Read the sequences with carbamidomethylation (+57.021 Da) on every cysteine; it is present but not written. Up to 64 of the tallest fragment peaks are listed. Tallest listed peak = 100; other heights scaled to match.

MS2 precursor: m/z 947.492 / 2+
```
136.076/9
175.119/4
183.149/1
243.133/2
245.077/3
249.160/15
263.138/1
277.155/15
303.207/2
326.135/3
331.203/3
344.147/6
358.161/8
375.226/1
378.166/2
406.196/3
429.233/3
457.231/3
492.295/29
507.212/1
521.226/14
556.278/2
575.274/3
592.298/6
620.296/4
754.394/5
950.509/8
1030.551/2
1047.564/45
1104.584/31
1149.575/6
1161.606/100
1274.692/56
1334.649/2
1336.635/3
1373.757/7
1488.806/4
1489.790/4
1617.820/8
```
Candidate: YLEDVLGGPPVFDGFIR - almost certain
Modified residues: none; Elemental formula: C90H132N20O25; Calculated mass: 1892.9672 Da; Backbone bonds with an ion: 11 of 16; Measured neutral mass: 1892.969 Da; Stretches of unproven order: Y1-L2, P10-V11, F12-D13, G14-I16
Assignments: 1161.606: y11+ | 1274.692: y12+ | 1047.564: y9+ | 1104.584: y10+ | 492.295: y4+ | 277.155: b2+ | 249.160: a2+ | 521.226: b4+ | 136.076: imm Y | 1617.820: y15+ | 950.509: y8+ | 358.161: int(LED) | 1373.757: y13+ | 592.298: a5+ | 344.147: int(EDV) | 754.394: y6+ | 620.296: b5+ | 175.119: y1+ | 457.231: int(LEDV) | 245.077: int(ED) | 406.196: b3+ | 326.135: int(EDV-H2O) | 556.278: int(PPVFD) | 243.133: int(LE)

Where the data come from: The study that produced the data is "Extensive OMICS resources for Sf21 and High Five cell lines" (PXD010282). Species in the dataset: Spodoptera frugiperda and Trichoplusia ni. The enzyme used for digestion was trypsin. Fragments with a clear isotope pattern were recalculated as singly charged ions.